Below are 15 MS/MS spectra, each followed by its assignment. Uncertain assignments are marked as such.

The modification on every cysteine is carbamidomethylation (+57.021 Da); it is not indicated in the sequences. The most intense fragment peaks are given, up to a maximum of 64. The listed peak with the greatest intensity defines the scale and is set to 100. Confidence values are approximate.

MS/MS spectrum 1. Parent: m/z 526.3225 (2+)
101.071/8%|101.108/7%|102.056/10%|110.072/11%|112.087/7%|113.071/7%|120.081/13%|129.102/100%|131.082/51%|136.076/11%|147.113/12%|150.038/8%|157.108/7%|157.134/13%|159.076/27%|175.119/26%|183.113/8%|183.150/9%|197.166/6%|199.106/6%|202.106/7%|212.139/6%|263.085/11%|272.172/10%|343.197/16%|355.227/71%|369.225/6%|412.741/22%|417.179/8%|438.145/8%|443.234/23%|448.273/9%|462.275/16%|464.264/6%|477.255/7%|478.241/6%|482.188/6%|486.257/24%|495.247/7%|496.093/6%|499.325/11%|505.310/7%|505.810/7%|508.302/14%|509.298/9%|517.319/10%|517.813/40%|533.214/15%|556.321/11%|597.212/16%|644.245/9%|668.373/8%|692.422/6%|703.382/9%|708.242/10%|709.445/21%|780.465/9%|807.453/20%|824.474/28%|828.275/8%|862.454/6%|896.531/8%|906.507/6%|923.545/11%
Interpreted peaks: 175.119 (y1 +R); 272.172 (y2 +P); 709.445 (y6); 355.227 (y6^2+); 824.474 (y7 +D); 412.741 (y7^2+); 923.545 (y8 +V); 462.275 (y8^2+); 343.197 (b3 +KVD); 157.108 (y1-H2O); 508.302 (y4-NH3); 692.422 (y6-NH3); 807.453 (y7-NH3); 199.106 (b4-NH3^2+); 101.108 (a1); 517.319 (p-H2O^2+); 517.813 (p-NH3^2+); 112.087 (immonium R-NH3)
Best hit: KVDALPRPR, probable
Modifications: none; Molecular formula: C46H82N16O12; Calculated mass: 1050.6298 Da; Share of listed intensity explained: 37%; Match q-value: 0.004; From protein: H-NS histone family protein (C7S16_4485, A0AAW9CLY8)

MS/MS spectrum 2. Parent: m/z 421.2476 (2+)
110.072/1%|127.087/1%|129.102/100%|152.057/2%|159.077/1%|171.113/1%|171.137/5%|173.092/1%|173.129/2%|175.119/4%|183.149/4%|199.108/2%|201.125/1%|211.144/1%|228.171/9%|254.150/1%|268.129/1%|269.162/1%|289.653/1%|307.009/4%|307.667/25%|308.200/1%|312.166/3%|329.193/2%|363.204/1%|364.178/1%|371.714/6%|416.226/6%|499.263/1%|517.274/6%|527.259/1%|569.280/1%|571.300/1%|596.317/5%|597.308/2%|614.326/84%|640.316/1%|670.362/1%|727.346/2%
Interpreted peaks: 175.119 (y1 +R); 329.193 (y3 +PG); 416.226 (y4 +S); 517.274 (y5 +T); 614.326 (y6 +P); 307.667 (y6^2+); 371.714 (y7^2+ +K); 228.171 (b2 +VK); 312.166 (y3-NH3); 499.263 (y5-H2O); 596.317 (y6-H2O); 363.204 (y7-NH3^2+); 211.144 (b2-NH3); 308.200 (b3-NH3); 171.113 (int(PT-CO)); 199.108 (int(PT))
Best hit: VKPTSPGR, confident
Modifications: none; Molecular formula: C36H64N12O11; Calculated mass: 840.4818 Da; Share of listed intensity explained: 53%; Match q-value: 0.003; From protein: Large ribosomal subunit protein uL2 (rplB, Q2SU30)

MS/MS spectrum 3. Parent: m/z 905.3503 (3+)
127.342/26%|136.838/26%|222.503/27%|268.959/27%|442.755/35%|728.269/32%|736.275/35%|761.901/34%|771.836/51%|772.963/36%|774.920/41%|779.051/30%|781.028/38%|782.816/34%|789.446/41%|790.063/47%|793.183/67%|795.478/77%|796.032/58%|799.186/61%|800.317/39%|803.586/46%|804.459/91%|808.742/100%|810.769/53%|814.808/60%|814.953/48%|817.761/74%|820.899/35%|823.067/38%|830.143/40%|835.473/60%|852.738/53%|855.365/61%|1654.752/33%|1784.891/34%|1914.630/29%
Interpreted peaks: no ion series assigned
Best hit: none found

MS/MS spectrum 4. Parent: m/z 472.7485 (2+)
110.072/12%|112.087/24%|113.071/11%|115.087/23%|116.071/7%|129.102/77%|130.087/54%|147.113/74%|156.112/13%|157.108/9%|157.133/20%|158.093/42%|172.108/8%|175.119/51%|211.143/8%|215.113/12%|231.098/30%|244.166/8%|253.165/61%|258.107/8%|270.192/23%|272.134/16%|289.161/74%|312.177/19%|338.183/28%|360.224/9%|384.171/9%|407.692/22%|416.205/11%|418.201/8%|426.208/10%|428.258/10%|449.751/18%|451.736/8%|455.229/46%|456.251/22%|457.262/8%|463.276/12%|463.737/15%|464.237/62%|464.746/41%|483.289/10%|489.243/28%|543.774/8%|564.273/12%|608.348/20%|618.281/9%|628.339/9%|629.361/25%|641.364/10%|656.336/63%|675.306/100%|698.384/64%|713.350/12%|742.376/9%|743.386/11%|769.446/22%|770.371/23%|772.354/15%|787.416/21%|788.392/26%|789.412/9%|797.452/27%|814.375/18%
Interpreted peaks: 175.119 (y1 +R); 289.161 (y3 +GG); 418.201 (y4 +E); 489.243 (y5 +A); 618.281 (y6 +E); 675.306 (y7 +G); 416.205 (y8^2+ +R); 270.192 (b2 +LR); 456.251 (b4 +GE); 656.336 (b6 +AE); 713.350 (b7 +G); 770.371 (b8 +G); 157.108 (y1-H2O); 158.093 (y1-NH3); 215.113 (y2-NH3); 272.134 (y3-NH3); 814.375 (y8-NH3); 407.692 (y8-NH3^2+); 253.165 (b2-NH3); 428.258 (a4); 628.339 (a6); 742.376 (a8); 463.737 (p-H2O^2+); 464.237 (p-NH3^2+); 258.107 (int(GEA)); 112.087 (immonium R-NH3)
Best hit: LRGEAEGGR, confident
Modifications: none; Molecular formula: C37H65N15O14; Calculated mass: 943.4835 Da; Share of listed intensity explained: 47%; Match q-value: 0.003; From protein: Tyrosine--tRNA ligase (tyrS, Q2SZ62)

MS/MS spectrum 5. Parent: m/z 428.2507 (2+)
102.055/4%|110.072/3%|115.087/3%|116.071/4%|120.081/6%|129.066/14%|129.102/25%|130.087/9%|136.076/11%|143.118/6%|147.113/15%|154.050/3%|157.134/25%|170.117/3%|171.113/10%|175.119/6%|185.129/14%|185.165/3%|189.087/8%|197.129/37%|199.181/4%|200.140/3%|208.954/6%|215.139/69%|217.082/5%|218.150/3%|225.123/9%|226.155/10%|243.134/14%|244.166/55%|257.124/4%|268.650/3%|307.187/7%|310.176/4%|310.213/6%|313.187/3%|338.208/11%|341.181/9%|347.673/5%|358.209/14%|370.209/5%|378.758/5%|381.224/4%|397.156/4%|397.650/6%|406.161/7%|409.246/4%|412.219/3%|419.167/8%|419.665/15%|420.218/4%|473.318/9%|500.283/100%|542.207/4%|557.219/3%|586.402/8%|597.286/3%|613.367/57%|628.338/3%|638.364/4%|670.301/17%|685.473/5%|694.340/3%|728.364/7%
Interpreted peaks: 147.113 (y1 +K); 244.166 (y2 +P); 358.209 (y3 +N); 500.283 (y5 +AA); 613.367 (y6 +I); 307.187 (y6^2+); 243.134 (b2 +EI); 129.102 (y1-H2O); 130.087 (y1-NH3); 226.155 (y2-H2O); 341.181 (y3-NH3); 412.219 (y4-NH3); 225.123 (b2-H2O); 338.208 (b3-H2O); 409.246 (b4-H2O); 102.055 (a1); 215.139 (a2); 157.134 (int(IA-CO)); 185.129 (int(IA)); 257.124 (int(AAN)); 370.209 (int(IAAN))
Best hit: EIIAANPK, likely

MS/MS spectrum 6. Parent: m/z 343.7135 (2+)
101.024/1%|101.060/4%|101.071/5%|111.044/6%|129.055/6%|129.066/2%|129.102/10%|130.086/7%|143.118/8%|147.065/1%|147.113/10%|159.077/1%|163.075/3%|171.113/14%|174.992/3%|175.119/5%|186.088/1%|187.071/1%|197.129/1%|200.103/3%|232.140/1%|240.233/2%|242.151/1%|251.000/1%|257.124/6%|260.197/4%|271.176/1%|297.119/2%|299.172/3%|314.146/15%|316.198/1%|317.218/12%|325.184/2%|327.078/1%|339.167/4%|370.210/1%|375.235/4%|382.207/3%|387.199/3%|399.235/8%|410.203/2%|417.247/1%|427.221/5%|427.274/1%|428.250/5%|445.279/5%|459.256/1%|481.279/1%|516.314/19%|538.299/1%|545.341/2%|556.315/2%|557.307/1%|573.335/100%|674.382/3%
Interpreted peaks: 147.113 (y1 +K); 260.197 (y2 +I); 317.218 (y3 +G); 445.279 (y4 +Q); 516.314 (y5 +A); 573.335 (y6 +G); 171.113 (b2 +LG); 242.151 (b3 +A); 370.210 (b4 +Q); 129.102 (y1-H2O); 130.086 (y1-NH3); 428.250 (y4-NH3); 556.315 (y6-NH3); 410.203 (b5-NH3); 143.118 (a2); 129.066 (int(GA)); 186.088 (int(QG)); 200.103 (int(AQ)); 257.124 (int(GAQ)); 299.172 (int(QGI)); 314.146 (int(GAQG)); 101.071 (immonium Q)
Best hit: LGAQGIK, probable
Modifications: none; Molecular formula: C30H55N9O9; Calculated mass: 685.4123 Da; Share of listed intensity explained: 74%; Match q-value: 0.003; From protein: Small ribosomal subunit protein uS3 (rpsC, Q2SU33)

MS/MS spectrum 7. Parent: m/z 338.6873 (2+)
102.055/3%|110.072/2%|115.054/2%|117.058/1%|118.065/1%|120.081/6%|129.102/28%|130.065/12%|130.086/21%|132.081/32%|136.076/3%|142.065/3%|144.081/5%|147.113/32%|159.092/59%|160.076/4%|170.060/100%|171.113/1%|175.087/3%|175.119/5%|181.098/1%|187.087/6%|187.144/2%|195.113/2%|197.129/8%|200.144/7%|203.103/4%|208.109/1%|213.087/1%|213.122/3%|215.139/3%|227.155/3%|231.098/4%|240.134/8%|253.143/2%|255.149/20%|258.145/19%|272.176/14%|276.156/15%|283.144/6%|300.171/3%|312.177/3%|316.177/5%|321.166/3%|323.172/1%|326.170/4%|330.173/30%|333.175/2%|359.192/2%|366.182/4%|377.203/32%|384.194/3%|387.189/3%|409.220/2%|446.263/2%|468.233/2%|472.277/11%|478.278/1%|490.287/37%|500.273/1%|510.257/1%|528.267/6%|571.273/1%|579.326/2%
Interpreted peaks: no ion series assigned
Best hit: unknown

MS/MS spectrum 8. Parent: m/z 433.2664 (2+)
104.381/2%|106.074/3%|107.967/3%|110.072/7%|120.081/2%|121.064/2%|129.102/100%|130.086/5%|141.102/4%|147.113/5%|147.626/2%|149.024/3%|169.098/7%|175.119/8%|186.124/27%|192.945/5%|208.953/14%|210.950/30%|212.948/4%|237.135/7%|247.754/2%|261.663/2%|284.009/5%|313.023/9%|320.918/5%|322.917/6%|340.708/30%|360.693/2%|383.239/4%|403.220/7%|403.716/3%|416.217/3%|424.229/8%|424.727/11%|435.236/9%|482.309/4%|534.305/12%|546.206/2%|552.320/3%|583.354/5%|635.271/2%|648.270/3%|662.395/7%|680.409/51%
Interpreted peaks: 147.113 (y1 +K); 383.239 (y3 +HV); 482.309 (y4 +V); 583.354 (y5 +T); 680.409 (y6 +P); 340.708 (y6^2+); 186.124 (b2 +GK); 129.102 (y1-H2O); 130.086 (y1-NH3); 662.395 (y6-H2O); 169.098 (b2-NH3); 435.236 (int(PTVH)); 534.305 (int(PTVHV)); 110.072 (immonium H)
Best hit: GKPTVHVK, probable
Modifications: none; Molecular formula: C39H68N12O10; Calculated mass: 864.5181 Da; Share of listed intensity explained: 63%; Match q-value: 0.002; From protein: Polyprenyl synthetase family protein (C7S16_6420, A0AAW9CTT5)

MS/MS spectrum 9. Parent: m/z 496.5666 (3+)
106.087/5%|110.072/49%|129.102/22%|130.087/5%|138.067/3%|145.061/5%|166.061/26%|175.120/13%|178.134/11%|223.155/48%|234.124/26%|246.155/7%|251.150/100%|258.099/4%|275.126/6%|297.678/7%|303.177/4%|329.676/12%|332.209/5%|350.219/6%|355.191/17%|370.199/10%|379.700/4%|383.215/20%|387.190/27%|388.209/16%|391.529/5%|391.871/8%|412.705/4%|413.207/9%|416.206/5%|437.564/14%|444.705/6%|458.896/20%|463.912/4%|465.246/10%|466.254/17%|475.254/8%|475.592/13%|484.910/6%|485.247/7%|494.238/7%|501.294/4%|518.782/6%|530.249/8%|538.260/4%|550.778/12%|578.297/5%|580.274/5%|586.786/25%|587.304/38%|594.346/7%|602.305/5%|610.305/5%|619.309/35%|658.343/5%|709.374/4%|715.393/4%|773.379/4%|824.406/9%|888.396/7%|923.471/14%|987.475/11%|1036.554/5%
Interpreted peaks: 175.120 (y1 +R); 246.155 (y2 +A); 303.177 (y3 +G); 379.700 (y7^2+); 538.260 (y10^2+ +STE); 586.786 (y11^2+ +P); 145.061 (b2 +SG)
Best hit: SGGNPSTESRPDGAR, probable
Modifications: none; Molecular formula: C57H94N22O25; Calculated mass: 1486.6760 Da; Share of listed intensity explained: 8%; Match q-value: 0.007

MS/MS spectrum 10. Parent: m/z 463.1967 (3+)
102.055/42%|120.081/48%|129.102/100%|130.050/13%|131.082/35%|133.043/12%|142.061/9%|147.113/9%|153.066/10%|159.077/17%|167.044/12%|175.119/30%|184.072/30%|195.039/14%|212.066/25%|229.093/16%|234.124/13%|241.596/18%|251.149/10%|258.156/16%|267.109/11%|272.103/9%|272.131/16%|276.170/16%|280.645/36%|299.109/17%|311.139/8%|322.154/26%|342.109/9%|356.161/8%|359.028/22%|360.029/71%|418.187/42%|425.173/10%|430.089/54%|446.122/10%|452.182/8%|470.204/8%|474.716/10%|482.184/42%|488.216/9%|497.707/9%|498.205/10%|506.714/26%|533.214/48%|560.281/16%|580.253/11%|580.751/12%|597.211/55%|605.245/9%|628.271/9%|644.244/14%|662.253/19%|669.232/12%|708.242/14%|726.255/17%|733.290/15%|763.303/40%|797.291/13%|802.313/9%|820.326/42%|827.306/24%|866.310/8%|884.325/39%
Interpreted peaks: no ion series assigned
Best hit: unassigned

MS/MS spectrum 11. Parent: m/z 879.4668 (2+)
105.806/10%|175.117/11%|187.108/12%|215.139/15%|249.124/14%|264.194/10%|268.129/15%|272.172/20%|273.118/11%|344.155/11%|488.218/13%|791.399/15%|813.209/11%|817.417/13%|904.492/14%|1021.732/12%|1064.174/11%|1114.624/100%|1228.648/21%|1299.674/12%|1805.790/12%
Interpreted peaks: 175.117 (y1 +R); 272.172 (y2 +P); 791.399 (y7); 904.492 (y8 +L); 1114.624 (y10 +PL); 1228.648 (y11 +N); 187.108 (b2 +SV); 273.118 (int(SAN)); 344.155 (int(SANA))
Best hit: SVSANANPLLDFSGLPR, probable
Modifications: none; Molecular formula: C77H124N22O25; Calculated mass: 1756.9108 Da; Share of listed intensity explained: 60%; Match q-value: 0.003; From protein: oligopeptidase A (C7S16_1352, A0AAW9D1B6)

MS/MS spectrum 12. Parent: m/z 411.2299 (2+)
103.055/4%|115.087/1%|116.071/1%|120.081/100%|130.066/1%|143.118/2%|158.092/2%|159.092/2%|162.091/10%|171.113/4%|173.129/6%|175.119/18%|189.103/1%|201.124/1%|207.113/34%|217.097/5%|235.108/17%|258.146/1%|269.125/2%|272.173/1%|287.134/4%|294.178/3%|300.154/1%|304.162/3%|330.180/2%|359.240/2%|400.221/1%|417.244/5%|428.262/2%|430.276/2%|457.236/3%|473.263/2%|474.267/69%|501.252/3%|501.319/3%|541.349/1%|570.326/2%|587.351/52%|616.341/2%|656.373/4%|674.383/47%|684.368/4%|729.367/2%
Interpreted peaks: 175.119 (y1 +R); 304.162 (y2 +E); 417.244 (y3 +L); 474.267 (y4 +G); 587.351 (y5 +I); 294.178 (y5^2+); 674.383 (y6 +S); 235.108 (b2 +FS); 158.092 (y1-NH3); 287.134 (y2-NH3); 400.221 (y3-NH3); 457.236 (y4-NH3); 570.326 (y5-NH3); 656.373 (y6-H2O); 217.097 (b2-H2O); 330.180 (b3-H2O); 207.113 (a2); 143.118 (int(IG-CO)); 171.113 (int(IG)); 173.129 (int(SI-CO)); 201.124 (int(SI)); 258.146 (int(SIG)); 300.154 (int(GLE)); 120.081 (immonium F)
Best hit: FSIGLER, confident
Modifications: none; Molecular formula: C37H60N10O11; Calculated mass: 820.4443 Da; Share of listed intensity explained: 89%; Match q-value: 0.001; From protein: Maleylacetoacetate isomerase (maiA, A0AAW9CTH0)

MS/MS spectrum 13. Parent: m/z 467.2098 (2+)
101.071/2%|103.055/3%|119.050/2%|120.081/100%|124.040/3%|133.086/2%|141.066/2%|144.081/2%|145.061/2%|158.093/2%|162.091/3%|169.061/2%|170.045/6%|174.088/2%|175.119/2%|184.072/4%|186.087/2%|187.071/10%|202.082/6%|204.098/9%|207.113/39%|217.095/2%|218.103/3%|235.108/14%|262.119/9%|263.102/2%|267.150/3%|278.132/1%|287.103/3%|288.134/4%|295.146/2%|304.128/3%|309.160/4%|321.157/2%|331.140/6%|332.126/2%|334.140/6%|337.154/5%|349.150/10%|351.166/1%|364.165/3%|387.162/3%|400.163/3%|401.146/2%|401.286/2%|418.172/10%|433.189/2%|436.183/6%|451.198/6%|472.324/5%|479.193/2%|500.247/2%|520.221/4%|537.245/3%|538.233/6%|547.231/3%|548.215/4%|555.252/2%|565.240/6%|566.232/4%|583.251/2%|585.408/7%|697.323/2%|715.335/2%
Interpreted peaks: no ion series assigned
Best hit: unassigned

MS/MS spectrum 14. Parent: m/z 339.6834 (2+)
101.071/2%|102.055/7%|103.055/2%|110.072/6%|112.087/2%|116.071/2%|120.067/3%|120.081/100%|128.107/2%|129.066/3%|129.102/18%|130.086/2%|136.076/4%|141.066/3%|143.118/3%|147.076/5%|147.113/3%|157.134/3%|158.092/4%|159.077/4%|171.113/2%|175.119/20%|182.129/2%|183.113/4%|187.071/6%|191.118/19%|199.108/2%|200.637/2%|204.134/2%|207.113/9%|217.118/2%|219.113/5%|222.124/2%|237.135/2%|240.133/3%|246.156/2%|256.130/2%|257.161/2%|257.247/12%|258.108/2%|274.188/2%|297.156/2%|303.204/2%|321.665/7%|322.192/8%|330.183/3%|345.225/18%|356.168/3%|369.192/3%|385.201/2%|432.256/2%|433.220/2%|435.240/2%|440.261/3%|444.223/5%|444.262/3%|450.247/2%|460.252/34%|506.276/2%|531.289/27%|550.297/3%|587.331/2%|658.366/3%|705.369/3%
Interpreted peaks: no ion series assigned
Best hit: no peptide assigned

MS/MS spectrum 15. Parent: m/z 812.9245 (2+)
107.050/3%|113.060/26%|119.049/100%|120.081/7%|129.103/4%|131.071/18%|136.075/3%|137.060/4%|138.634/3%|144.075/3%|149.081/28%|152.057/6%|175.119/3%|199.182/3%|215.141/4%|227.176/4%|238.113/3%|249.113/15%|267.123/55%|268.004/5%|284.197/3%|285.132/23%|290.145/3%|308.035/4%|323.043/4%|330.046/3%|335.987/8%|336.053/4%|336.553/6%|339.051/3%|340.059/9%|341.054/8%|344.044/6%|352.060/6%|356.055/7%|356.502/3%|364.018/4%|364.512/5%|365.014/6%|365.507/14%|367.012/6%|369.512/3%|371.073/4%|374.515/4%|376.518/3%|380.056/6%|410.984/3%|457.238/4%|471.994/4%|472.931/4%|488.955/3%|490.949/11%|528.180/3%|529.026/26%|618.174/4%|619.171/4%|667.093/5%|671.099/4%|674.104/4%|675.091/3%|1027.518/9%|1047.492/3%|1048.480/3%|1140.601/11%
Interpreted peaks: no ion series assigned
Best hit: unidentified

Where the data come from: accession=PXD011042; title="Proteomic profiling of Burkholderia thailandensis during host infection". Species in the dataset: Homo sapiens and Burkholderia thailandensis. The study applies BONCAT labelling (azidonorleucine incorporated through an engineered methionyl-tRNA synthetase, then biotin click chemistry and streptavidin enrichment) to Burkholderia thailandensis. It profiles the bacterial proteome during infection of A549 human lung epithelial cells and compares it with bacterial monoculture in LB. Input lysates and enriched eluates were analysed, with three biological replicates per condition for the quantitative comparison. Proteolytic enzyme: trypsin. Instrument of acquisition: Q Exactive.